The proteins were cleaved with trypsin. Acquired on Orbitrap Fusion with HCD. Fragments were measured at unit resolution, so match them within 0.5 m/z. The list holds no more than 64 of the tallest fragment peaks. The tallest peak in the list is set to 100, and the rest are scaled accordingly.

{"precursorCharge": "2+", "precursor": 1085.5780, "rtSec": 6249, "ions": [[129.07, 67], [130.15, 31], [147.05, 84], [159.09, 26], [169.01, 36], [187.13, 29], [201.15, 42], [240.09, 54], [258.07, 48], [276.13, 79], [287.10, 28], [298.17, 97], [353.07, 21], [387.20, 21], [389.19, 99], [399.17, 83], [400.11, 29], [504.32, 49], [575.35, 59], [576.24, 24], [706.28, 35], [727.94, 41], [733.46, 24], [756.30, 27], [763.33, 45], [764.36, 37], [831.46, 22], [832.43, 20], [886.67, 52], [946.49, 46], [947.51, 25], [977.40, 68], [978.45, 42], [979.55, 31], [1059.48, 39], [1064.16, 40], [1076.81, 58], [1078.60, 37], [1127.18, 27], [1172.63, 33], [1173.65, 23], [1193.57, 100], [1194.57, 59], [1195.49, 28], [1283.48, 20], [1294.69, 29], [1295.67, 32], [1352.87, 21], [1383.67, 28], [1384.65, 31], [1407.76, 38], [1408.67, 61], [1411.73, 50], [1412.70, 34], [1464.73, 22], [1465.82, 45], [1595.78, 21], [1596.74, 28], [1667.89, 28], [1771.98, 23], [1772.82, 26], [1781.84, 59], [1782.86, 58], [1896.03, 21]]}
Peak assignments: {"147.05": "y1", "276.13": "y2", "389.19": "y3", "504.32": "y4", "575.35": "y5", "706.28": "y6", "763.33": "y7", "977.40": "y9", "1771.98": "y16", "886.67": "y16^2", "298.17": "b3", "399.17": "b4", "1078.60": "b10", "1193.57": "b11", "1294.69": "b12", "1407.76": "b13", "1464.73": "b14", "1595.78": "b15", "1781.84": "b17", "129.07": "y1-18", "1076.81": "precursor-18^2", "400.11": "b4 13C", "576.24": "y5 13C", "978.45": "y9 13C", "1194.57": "b11 13C", "1772.82": "y16 13C", "1782.86": "b17 13C"}
ID: [Formyl]-GLVTPVLRDVDTLGMADIEK
How sure: 0.70